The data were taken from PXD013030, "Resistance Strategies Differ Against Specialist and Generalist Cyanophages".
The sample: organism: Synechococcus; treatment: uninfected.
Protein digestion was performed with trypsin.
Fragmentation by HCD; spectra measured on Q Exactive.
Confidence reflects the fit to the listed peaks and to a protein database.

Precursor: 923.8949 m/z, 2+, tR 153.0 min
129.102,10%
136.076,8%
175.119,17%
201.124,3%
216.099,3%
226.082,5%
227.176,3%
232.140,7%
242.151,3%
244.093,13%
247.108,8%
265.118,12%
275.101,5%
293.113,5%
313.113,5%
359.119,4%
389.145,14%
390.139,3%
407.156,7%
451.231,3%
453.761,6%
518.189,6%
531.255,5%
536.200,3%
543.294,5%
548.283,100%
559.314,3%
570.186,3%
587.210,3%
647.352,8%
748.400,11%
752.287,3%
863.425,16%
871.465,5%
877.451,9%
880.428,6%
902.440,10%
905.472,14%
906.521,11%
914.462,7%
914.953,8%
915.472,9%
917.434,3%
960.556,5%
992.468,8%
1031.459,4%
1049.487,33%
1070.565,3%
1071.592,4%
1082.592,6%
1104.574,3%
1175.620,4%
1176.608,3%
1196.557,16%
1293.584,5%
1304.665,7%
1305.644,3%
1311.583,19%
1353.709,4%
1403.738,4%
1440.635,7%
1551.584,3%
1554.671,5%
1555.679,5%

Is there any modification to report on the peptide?
Yes, the peptide is modified: formylation on S5.

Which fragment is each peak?
175.119: y1 | 451.231: y3 | 548.283: y4 | 647.352: y5 | 748.400: y6 | 863.425: y7 | 992.468: y8 | 1049.487: y9 | 1196.557: y10 | 1311.583: y11 | 1440.635: y12 | 1554.671: y13 | 293.113: b2 | 407.156: b3 | 536.200: b4 | 531.255: y4-17 | 1293.584: y11-18 | 275.101: b2-18 | 389.145: b3-18 | 518.189: b4-18 | 265.118: a2 | 201.124: int. TV | 216.099: int. NE-28 | 226.082: int. NE-18 | 244.093: int. NE | 359.119: int. NES[Formyl] | 136.076: imm Y | 1555.679: y13 13C

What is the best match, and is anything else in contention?
#1 EYNES[Formyl]FGEDTVPFER (prob. 90%)

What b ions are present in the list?
b2, b3 and b4.

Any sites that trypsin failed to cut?
None were missed.